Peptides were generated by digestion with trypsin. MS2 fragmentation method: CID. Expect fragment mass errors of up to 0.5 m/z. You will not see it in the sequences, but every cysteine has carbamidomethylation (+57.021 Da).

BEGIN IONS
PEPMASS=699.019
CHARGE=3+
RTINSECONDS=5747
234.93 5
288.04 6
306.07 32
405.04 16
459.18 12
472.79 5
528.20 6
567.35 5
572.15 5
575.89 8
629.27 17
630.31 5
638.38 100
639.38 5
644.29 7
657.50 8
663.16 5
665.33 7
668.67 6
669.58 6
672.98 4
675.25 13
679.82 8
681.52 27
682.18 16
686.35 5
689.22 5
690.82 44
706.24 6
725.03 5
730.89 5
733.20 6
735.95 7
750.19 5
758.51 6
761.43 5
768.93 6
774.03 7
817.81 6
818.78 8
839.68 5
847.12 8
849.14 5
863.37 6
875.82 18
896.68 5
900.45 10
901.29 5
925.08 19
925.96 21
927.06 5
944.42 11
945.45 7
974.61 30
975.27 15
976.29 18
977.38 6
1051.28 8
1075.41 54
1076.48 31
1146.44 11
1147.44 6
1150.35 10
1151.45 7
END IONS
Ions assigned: nothing assigned
What it could be: no confident match